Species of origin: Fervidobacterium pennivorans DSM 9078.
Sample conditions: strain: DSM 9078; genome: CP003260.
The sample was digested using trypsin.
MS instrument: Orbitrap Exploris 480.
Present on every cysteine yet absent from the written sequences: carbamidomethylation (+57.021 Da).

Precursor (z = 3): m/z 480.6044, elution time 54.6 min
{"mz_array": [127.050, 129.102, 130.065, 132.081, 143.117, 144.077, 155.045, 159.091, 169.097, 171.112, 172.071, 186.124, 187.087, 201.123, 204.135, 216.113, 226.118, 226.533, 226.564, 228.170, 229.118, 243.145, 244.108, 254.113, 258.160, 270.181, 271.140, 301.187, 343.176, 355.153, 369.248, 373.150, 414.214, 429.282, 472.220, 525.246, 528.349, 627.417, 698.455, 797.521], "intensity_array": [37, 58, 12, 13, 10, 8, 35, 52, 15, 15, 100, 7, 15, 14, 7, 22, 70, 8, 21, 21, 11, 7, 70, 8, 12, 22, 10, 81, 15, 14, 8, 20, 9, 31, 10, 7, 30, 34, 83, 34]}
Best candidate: GNVEGWVAVVKPGK [confident]
Mods: none
Elemental formula: C66H106N18O18
Calculated monoisotopic mass: 1438.7932 Da
Precursor mass error: -1.3 ppm
Bonds covered: 9 of 13
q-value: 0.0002
Protein match: Large ribosomal subunit protein uL16 (rplP, H9UD90)
Location: 88-101
Organism: Fervidobacterium pennivorans
Precursor neutral mass: 1438.791 Da
Residues whose order the peaks leave open: G1-N2, E4-W6, G13-K14
Ions assigned: y1-H2O (129.10); internal VA-CO (143.12); a2 (144.08); b2-NH3 (155.05); imm. W (159.09); internal VA (171.11); b2 (172.07); y2-H2O (186.12); internal VE-CO (201.12); y2 (204.14); internal GW-CO (216.11); internal VK (228.17); internal VE (229.12); a3 (243.15); internal GW (244.11); b3-NH3 (254.11); internal VAV (270.18); b3 (271.14); y3 (301.19); internal GWV (343.18); internal VAVV (369.25); internal EGW (373.15); internal GWVA (414.21); y4 (429.28); internal VEGW (472.22); y5 (528.35); y6 (627.42); y7 (698.46); y8 (797.52)